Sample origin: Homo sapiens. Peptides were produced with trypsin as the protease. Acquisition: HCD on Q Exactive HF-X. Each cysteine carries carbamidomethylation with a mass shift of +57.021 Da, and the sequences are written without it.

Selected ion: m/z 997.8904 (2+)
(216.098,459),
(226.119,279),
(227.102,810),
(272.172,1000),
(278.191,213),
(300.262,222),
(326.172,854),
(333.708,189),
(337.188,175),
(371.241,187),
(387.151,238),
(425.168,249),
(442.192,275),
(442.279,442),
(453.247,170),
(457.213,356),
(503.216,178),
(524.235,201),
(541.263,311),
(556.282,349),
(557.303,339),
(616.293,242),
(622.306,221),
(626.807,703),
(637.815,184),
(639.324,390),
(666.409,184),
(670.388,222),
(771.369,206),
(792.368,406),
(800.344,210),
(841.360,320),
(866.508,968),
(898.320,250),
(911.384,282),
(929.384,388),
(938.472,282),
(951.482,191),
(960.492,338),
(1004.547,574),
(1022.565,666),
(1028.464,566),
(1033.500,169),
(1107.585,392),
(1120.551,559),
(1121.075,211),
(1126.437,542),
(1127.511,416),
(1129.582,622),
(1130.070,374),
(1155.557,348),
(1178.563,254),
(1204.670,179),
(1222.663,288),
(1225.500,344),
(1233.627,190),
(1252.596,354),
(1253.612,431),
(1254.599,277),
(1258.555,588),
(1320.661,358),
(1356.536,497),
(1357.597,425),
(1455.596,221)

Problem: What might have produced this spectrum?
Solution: TNPEVMVVES[Phospho]DLS[Phospho]DDGK (confidence 0.99)

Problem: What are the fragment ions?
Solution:
m/z 216.098: b2
m/z 442.192: b4
m/z 541.263: b5
m/z 771.369: b7
m/z 503.216: y5-H3PO4
m/z 616.293: y6-H3PO4
m/z 898.320: y8-H3PO4
m/z 1126.437: y10-H3PO4
m/z 1225.500: y11-H3PO4
m/z 1356.536: y12-H3PO4
m/z 1455.596: y13-H3PO4
m/z 841.360: y15-H3PO4++
m/z 425.168: b4-NH3
m/z 524.235: b5-NH3

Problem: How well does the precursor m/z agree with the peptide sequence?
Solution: By calculation the m/z is 997.8887, which means an error of +1.7 ppm.

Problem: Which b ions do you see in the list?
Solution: b2, b4, b5 and b7.

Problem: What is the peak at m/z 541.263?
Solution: m/z 541.263 is b5: the first 5 residues (TNPEV), charge 1+.

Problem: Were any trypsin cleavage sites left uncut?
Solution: Count: 0.